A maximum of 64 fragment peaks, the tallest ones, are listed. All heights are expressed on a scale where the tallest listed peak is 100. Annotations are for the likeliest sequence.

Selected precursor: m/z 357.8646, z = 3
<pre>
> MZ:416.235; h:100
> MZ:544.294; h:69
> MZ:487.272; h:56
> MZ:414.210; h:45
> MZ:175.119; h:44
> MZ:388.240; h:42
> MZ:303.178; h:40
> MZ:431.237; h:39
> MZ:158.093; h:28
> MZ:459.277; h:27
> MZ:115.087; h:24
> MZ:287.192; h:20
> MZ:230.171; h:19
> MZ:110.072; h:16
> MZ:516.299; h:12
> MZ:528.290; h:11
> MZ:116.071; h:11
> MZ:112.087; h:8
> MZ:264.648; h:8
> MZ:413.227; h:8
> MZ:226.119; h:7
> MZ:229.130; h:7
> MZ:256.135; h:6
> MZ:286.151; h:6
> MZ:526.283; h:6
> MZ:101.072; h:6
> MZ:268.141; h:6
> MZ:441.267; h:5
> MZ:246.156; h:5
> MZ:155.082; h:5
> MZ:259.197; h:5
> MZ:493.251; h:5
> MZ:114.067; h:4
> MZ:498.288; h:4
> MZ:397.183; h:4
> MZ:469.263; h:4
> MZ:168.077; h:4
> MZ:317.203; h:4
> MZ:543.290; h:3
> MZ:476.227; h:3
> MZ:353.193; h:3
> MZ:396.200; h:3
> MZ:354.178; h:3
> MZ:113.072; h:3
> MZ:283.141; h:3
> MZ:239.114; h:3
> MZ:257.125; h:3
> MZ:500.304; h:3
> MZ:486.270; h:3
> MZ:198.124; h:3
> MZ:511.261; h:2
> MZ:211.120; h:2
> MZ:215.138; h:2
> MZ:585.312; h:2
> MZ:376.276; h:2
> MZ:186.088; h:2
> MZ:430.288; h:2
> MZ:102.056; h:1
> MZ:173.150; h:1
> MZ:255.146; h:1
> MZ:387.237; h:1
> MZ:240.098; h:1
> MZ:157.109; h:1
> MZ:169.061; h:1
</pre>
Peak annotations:
m/z 175.119: y(1)
m/z 246.156: y(2)
m/z 303.178: y(3)
m/z 431.237: y(4)
m/z 528.290: y(5)
m/z 264.648: y(5)++
m/z 585.312: y(6)
m/z 287.192: b(1)
m/z 416.235: b(2)
m/z 487.272: b(3)
m/z 544.294: b(4)
m/z 157.109: y(1)-H2O
m/z 158.093: y(1)-NH3
m/z 229.130: y(2)-NH3
m/z 286.151: y(3)-NH3
m/z 413.227: y(4)-H2O
m/z 414.210: y(4)-NH3
m/z 511.261: y(5)-NH3
m/z 256.135: y(5)-NH3++
m/z 469.263: b(3)-H2O
m/z 526.283: b(4)-H2O
m/z 259.197: a(1)
m/z 388.240: a(2)
m/z 459.277: a(3)
m/z 516.299: a(4)
m/z 155.082: internal GP
m/z 186.088: internal QG
m/z 198.124: internal PQ-CO
m/z 226.119: internal PQ
m/z 257.125: internal QGA
m/z 283.141: internal GPQ
m/z 354.178: internal AGPQ
m/z 101.072: Imm-Q
m/z 102.056: Imm-E
m/z 112.087: Imm-R-NH3
m/z 230.171: whole tag
Proposed peptide: [+229.1629]-GEAGPQGAR, 99%
Modified residues: a TMT 6/10/11-plex tag on the N-terminus
Molecular formula: C41[13C]4H75N14[15N]O15
Mass error: +4.5 ppm
Matched intensity: 84%
Bonds covered: 8 of 8
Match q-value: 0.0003
Neutral mass: 1070.572 Da

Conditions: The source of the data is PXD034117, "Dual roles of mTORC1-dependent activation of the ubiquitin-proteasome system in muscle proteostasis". The analysed material came from Mus musculus. Sample details: material: skeletal muscle. Proteins were subjected to digestion with trypsin. Instrument used: Q Exactive HF.